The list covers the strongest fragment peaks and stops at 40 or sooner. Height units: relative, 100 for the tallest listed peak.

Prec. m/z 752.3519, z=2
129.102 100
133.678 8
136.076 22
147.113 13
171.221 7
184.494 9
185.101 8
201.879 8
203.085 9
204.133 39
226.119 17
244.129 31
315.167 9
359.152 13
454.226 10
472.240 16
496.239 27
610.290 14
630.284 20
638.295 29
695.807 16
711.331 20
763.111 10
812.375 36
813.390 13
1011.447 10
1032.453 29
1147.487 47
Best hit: IDKN[Deamidated]GYTTNYEGK
Conf.: 0.99
Modified residues: deamidation on N4
Calculated monoisotopic mass: 1502.6889 Da
Precursor error: +0.2 ppm
Protein: Lipocalin/cytosolic fatty-acid binding domain-containing protein (G3U2K9)
Order not fixed by the main ion series: G5-Y6, Y10-E11
Peaks accounted for: 129.102 (y1-H2O), 136.076 (immonium Y), 147.113 (y1), 204.133 (y2), 244.129 (internal DK), 315.167 (y3-H2O), 454.226 (b4-H2O), 472.240 (b4), 496.239 (y4), 610.290 (y5), 638.295 (y11++), 695.807 (y12++), 711.331 (y6), 812.375 (y7), 1032.453 (y9), 1147.487 (y10)

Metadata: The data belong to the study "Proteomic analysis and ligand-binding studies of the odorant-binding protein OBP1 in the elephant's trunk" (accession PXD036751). Sample: Loxodonta africana. Proteomic characterisation of proteins in African elephant trunk wash, focused on the odorant-binding protein OBP1 and its post-translational modifications (acetylation, phosphorylation, O-glycosylation). Trunk wash proteins were separated by SDS-PAGE or anion-exchange chromatography and analysed by nanoLC-MS/MS; recombinant OBP1 expressed in Pichia pastoris was compared for modifications and ligand binding. The protease used was trypsin. MS instrument: Q Exactive Plus | fragmentation: HCD.